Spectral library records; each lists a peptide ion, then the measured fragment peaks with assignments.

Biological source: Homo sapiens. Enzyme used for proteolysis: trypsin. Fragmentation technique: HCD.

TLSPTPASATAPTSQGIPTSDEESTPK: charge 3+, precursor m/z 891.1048
• 101.071;17 immonium Q
• 129.102;30 y1-H2O
• 136.075;87
• 143.118;65
• 147.113;34 y1
• 169.097;35
• 171.112;95
• 175.119;53
• 181.097;34
• 185.092;37
• 186.087;48
• 187.144;94 a2
• 199.107;158
• 204.086;42
• 213.087;17
• 215.139;99 b2
• 216.097;62
• 217.081;18
• 226.118;18
• 240.134;19
• 244.165;104 y2
• 254.113;19
• 268.128;62 internal SPT-H2O
• 272.171;32
• 273.119;38 internal SQG
• 274.091;20
• 276.133;17
• 278.113;32
• 286.139;40 internal SPT
• 294.180;17
• 299.171;32 internal QGI
• 302.171;89 b3
• 313.149;16
• 325.150;19
• 343.124;63
• 343.161;18
• 345.213;19 y3
• 385.171;32
• 396.188;41
• 414.162;31
• 414.197;83 internal PTSQ
• 432.244;19 y4
• 439.229;18
• 454.229;33 internal PTPAS
• 471.219;72 internal PTSQG
• 482.259;35 b5-H2O
• 485.235;38
• 494.186;33
• 499.248;34 internal PASATA
• 500.272;69 b5
• 525.265;17 internal PTPASA
• 545.747;274 y10++
• 548.193;28
• 556.310;59
• 565.225;71
• 573.288;19
• 584.303;58 internal PTSQGI
• 584.784;16
• 614.322;16
• 627.801;49
• 632.299;79
• 679.337;20
• 690.329;46 y6
• 697.350;58
• 713.341;20
• 733.311;70
• 734.863;40
• 755.391;19 b8
• 761.374;20
• 784.377;19
• 802.332;17
• 811.307;17
• 820.345;33
• 826.432;33 b9
• 844.376;414
• 847.326;46
• 852.387;35
• 881.935;47
• 909.468;40 b10-H2O
• 927.470;37 b10
• 943.444;63
• 968.509;38
• 969.458;51
• 980.500;95 b11-H2O
• 993.432;42 y9
• 998.510;88 b11
• 1004.467;33
• 1030.477;204
• 1071.529;16
• 1072.475;37 y10-H2O
• 1082.546;17
• 1090.487;1000 y10
• 1129.540;46
• 1167.557;35
• 1216.581;108
• 1260.583;54 y12
• 1287.606;35
• 1341.678;32
• 1468.714;47 b16
• 1581.798;19 b17
Conf.: high, 99%

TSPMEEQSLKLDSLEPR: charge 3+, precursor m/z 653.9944
• 101.072;203 immonium Q
• 102.056;159 immonium E
• 104.053;49 immonium M
• 110.072;270
• 115.086;45
• 116.071;167
• 120.081;417
• 127.086;47
• 129.102;1000
• 130.086;189
• 133.060;44
• 136.076;746
• 143.082;117
• 143.118;154
• 145.060;44
• 147.113;264
• 153.102;269
• 157.133;109
• 161.093;282 a2
• 165.055;44
• 169.134;158
• 171.113;54
• 173.129;132
• 175.120;279 y1
• 178.054;47
• 181.097;43
• 182.081;202
• 183.113;56
• 185.129;42
• 185.165;43
• 187.107;41
• 189.087;209 b2
• 193.097;54
• 197.129;118
• 199.108;97
• 199.181;109
• 201.105;285
• 201.123;180
• 210.026;132
• 213.087;50
• 215.139;103
• 227.102;97
• 227.175;89
• 228.134;121
• 229.098;146
• 235.144;55
• 239.102;151
• 240.099;53
• 240.134;146
• 241.083;112
• 244.165;86
• 255.145;156 y2-NH3
• 258.109;104
• 261.090;99
• 261.972;49
• 268.131;41 b3-H2O
• 272.171;984 y2
• 288.203;49
• 300.155;46
• 325.187;84
• 358.143;199 internal PME
• 369.138;44
• 383.155;156
• 384.152;50
• 438.160;40
• 472.284;45
• 479.270;53 y8++
• 487.186;100 internal PMEE
• 493.202;48
• 502.204;80
• 504.212;43
• 514.300;48 y4
• 528.768;39
• 568.343;49
• 591.301;111 y15+++
• 601.330;369 y5
• 615.239;41 internal PMEEQ
• 634.851;107 y11-NH3++
• 684.257;47
• 686.369;46
• 702.279;42 internal PMEEQS
• 707.883;86 y12++
• 716.359;449 y6
• 747.441;54
• 763.382;83 y13-H2O++
• 763.897;44 y13-NH3++
• 772.392;94 y13++
• 772.897;128 y13++ isotope
• 797.352;39
• 829.442;510 y7
• 837.929;227 y14++
• 838.424;269 y14++ isotope
• 886.448;209 y15++
• 950.495;40
• 957.541;289 y8
• 958.526;106
• 990.510;41
• 1070.604;127 y9
• 1157.641;157 y10
• 1285.701;48 y11
Conf.: high, 99%

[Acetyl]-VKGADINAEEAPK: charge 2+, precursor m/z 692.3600
• 110.072;33
• 114.080;30
• 115.088;75
• 117.104;31
• 126.092;304
• 129.103;118 y1-H2O
• 130.087;65 y1-NH3
• 136.076;32
• 142.074;127
• 143.083;137
• 147.113;164 y1
• 157.135;87
• 185.130;34
• 186.089;33
• 199.109;74
• 227.104;32
• 234.125;36
• 244.166;179 y2
• 253.157;89 b2-NH3
• 257.125;252
• 257.163;36 internal KGA
• 258.147;73
• 270.182;711 b2
• 274.152;32
• 275.173;101
• 278.115;33
• 299.173;27 internal INA
• 315.204;73 y3
• 327.204;149 b3
• 346.212;104
• 361.189;31
• 376.201;71
• 392.195;30
• 396.587;28
• 398.241;92 b4
• 404.197;70
• 418.175;26
• 420.192;84
• 444.247;35 y4
• 447.258;178
• 458.245;31
• 486.242;32
• 513.271;34 b5
• 519.260;60
• 533.279;76
• 533.617;37
• 542.266;79
• 550.278;74
• 562.291;90
• 590.792;32
• 599.791;719
• 603.787;68
• 616.295;67
• 621.296;141
• 626.362;37
• 627.805;36
• 631.308;26
• 637.309;33
• 639.306;77
• 639.803;124
• 642.828;304
• 652.813;28
• 653.292;31
• 654.352;27
• 655.327;31
• 661.814;41
• 662.306;27
• 666.814;27
• 668.824;31
• 669.814;27
• 671.273;79
• 673.816;76
• 674.315;147
• 674.821;261
• 682.813;115
• 683.323;154
• 684.342;33
• 752.337;39
• 758.374;121 y7
• 782.380;30
• 818.337;212
• 819.353;83
• 830.387;323
• 871.457;101 y8
• 891.983;39
• 918.383;34
• 929.454;137
• 935.414;70
• 972.483;39
• 986.484;187 y9
• 987.500;105
• 1057.524;99 y10
• 1082.487;30
• 1090.478;48
• 1091.506;28
• 1114.543;1000 y11
• 1140.585;29
• 1199.586;34
• 1206.565;126
• 1338.597;27
Conf.: fairly high, 85%
Could also be: VK[Acetyl]GADINAEEAPK, very low, 15%

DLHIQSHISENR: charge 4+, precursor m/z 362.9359
• 110.072;1000 immonium H
• 112.087;63 immonium R-NH3
• 113.108;21
• 120.056;34
• 138.067;53
• 141.102;75
• 157.072;36
• 158.093;57 y1-NH3
• 166.061;73
• 175.119;244 y1
• 178.134;118
• 179.093;76
• 184.096;21
• 197.103;82 internal SH-CO
• 198.088;23
• 201.123;245 a2
• 207.088;43 internal SH-H2O
• 208.071;57
• 213.088;39
• 223.155;261 internal LH-CO
• 225.098;260 internal SH
• 233.140;54
• 234.123;89
• 238.081;21
• 251.150;292 internal LH
• 255.108;102
• 261.134;92
• 272.135;317 y2-NH3
• 274.128;31
• 279.147;37
• 288.156;193
• 289.130;40
• 289.161;621 y2
• 300.131;67
• 302.155;71
• 303.144;276
• 306.121;21
• 306.156;371
• 308.135;84
• 318.120;50
• 320.171;70
• 331.140;298
• 336.130;252
• 338.182;70 a3
• 344.698;21
• 348.166;130 b3-H2O
• 349.165;45
• 355.173;37
• 361.196;43
• 366.177;110 b3
• 369.181;40
• 374.219;66
• 378.190;80 y6++
• 384.692;57
• 385.195;68
• 399.193;40
• 400.193;158 y3-H2O
• 401.189;61
• 401.873;45
• 402.213;78
• 403.211;42
• 407.541;36 y10+++
• 407.877;147
• 413.201;23 y7-NH3++
• 418.205;93 y3
• 419.246;79
• 420.241;48
• 421.219;104
• 421.708;41 y7++
• 422.215;86
• 448.230;42
• 449.216;74
• 451.207;42
• 459.716;45
• 460.214;68
• 466.241;68 internal HIQS
• 468.225;57
• 468.724;105
• 469.737;50
• 470.205;60
• 476.731;44 y8-H2O++
• 477.226;88 y8-NH3++
• 478.240;57
• 486.757;21
• 487.225;200 y4-H2O
• 488.217;129
• 489.214;42
• 490.741;38
• 505.236;784 y4
• 530.274;49
• 542.278;21 y9++
• 542.780;23 y9++ isotope
• 599.293;33
• 600.304;96 y5-H2O
• 601.297;103 y5-NH3
• 603.302;52
• 618.320;366 y5
• 755.370;54 y6
• 756.383;39
• 842.412;60 y7
Conf.: high, 99%

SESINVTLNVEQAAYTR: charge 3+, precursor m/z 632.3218
• 101.072;215 immonium Q
• 102.056;250 immonium E
• 103.055;63
• 110.072;438
• 112.087;59 immonium R-NH3
• 115.087;85
• 116.071;63
• 120.081;750
• 126.055;136
• 127.087;33
• 129.066;130
• 129.103;1000
• 130.065;135
• 130.086;217
• 133.086;36
• 136.076;575 immonium Y
• 141.102;94
• 143.118;90
• 147.113;185
• 154.050;87
• 155.081;95
• 155.118;37
• 157.108;52 y1-H2O
• 157.133;95
• 158.093;124 y1-NH3
• 159.092;97
• 167.094;32
• 169.098;114
• 169.134;34
• 171.077;127
• 171.113;71
• 173.129;268 internal SI-CO
• 175.119;563 y1
• 183.113;96 internal SI-H2O
• 183.150;94
• 185.165;36
• 186.124;325 internal NV-CO
• 187.144;220 internal TL-CO
• 189.087;385 a2
• 197.128;66 internal TL-H2O
• 199.072;74 b2-H2O
• 199.181;56
• 200.103;32 internal QA
• 200.139;58 internal IN-CO
• 201.124;248 internal SI
• 207.113;117
• 212.104;67
• 213.086;32
• 214.118;232 internal NV
• 215.139;188 internal TL
• 217.082;402 b2
• 226.120;31
• 228.134;179 internal IN
• 229.118;62 internal VE
• 240.098;132 internal EQ-H2O
• 240.134;36
• 242.151;31
• 243.132;48
• 258.108;31 internal EQ
• 259.139;132 y2-NH3
• 265.118;62 internal YT
• 271.140;33 internal QAA
• 276.168;161 y2
• 286.104;268 b3-H2O
• 297.156;178 internal SIN-H2O
• 304.114;202 b3
• 311.136;104
• 315.167;177 internal SIN
• 329.183;116 internal TLN
• 343.161;33 internal NVE
• 346.181;33 y6-H2O++
• 399.188;91 b4-H2O
• 410.242;37
• 411.226;32
• 411.310;93
• 414.233;32 internal SINV
• 422.206;64 y3-NH3
• 428.250;70 internal INVT
• 439.230;269 y3
• 447.330;64
• 510.268;396 y4
• 531.240;78 b5
• 581.305;560 y5
• 612.301;34 b6-H2O
• 630.308;101 b6
• 691.349;85 y6-H2O
• 692.336;184 y6-NH3
• 696.330;64
• 704.337;81
• 709.362;589 y6
• 713.349;58 b7-H2O
• 817.420;77
• 820.394;86 y7-H2O
• 838.407;557 y7
• 842.403;33
• 937.473;150 y8
• 1034.481;59 y9-NH3
• 1051.517;189 y9
• 1164.584;71
• 1265.636;93 y11
Conf.: high, 99%